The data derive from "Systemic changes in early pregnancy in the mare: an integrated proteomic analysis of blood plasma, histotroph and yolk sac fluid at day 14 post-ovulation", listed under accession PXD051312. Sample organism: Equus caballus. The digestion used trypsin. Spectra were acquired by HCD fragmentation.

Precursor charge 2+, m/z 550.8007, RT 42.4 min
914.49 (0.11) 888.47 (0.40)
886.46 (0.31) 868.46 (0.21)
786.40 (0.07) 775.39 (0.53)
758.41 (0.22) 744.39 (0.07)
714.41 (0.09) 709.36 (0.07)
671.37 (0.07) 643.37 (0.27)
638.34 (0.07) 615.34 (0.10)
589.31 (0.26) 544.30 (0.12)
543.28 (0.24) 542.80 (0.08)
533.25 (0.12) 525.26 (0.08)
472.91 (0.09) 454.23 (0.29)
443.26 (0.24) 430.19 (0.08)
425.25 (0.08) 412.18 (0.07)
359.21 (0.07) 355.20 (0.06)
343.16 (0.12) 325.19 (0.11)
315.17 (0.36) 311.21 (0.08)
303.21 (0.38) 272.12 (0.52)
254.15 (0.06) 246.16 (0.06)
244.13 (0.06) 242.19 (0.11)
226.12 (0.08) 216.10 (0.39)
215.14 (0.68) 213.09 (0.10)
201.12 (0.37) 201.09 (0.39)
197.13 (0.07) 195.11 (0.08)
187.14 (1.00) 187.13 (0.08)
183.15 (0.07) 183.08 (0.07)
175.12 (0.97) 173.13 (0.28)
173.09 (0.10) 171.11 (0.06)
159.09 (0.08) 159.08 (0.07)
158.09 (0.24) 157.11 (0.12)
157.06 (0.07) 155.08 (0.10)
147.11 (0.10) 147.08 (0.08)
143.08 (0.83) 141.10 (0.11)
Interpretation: AAEASLKSQVP
Probability: 0.99
Could also be: none close
Modified residues: none; Calculated mass: 1099.5873 Da; Precursor mass error: -0.4 ppm; Share of listed intensity explained: 35%; Bond coverage: 8 of 10; Taxon: Equus caballus
Peak labels:
914.49 (0.11) [n/a] 888.47 (0.40) [n/a]
886.46 (0.31) [b9] 868.46 (0.21) [b9-H2O]
786.40 (0.07) [n/a] 775.39 (0.53) [n/a]
758.41 (0.22) [b8] 744.39 (0.07) [n/a]
714.41 (0.09) [n/a] 709.36 (0.07) [n/a]
671.37 (0.07) [b7] 643.37 (0.27) [a7]
638.34 (0.07) [n/a] 615.34 (0.10) [n/a]
589.31 (0.26) [n/a] 544.30 (0.12) [n/a]
543.28 (0.24) [b6] 542.80 (0.08) [n/a]
533.25 (0.12) [n/a] 525.26 (0.08) [b6-H2O]
472.91 (0.09) [n/a] 454.23 (0.29) [n/a]
443.26 (0.24) [internal KSQV] 430.19 (0.08) [b5]
425.25 (0.08) [n/a] 412.18 (0.07) [b5-H2O]
359.21 (0.07) [n/a] 355.20 (0.06) [n/a]
343.16 (0.12) [b4] 325.19 (0.11) [y3-H2O]
315.17 (0.36) [a4] 311.21 (0.08) [n/a]
303.21 (0.38) [n/a] 272.12 (0.52) [b3]
254.15 (0.06) [n/a] 246.16 (0.06) [n/a]
244.13 (0.06) [a3] 242.19 (0.11) [n/a]
226.12 (0.08) [n/a] 216.10 (0.39) [n/a]
215.14 (0.68) [y2] 213.09 (0.10) [n/a]
201.12 (0.37) [n/a] 201.09 (0.39) [n/a]
197.13 (0.07) [y2-H2O] 195.11 (0.08) [n/a]
187.14 (1.00) [n/a] 187.13 (0.08) [n/a]
183.15 (0.07) [n/a] 183.08 (0.07) [n/a]
175.12 (0.97) [n/a] 173.13 (0.28) [n/a]
173.09 (0.10) [n/a] 171.11 (0.06) [n/a]
159.09 (0.08) [n/a] 159.08 (0.07) [n/a]
158.09 (0.24) [n/a] 157.11 (0.12) [n/a]
157.06 (0.07) [n/a] 155.08 (0.10) [n/a]
147.11 (0.10) [n/a] 147.08 (0.08) [n/a]
143.08 (0.83) [b2] 141.10 (0.11) [n/a]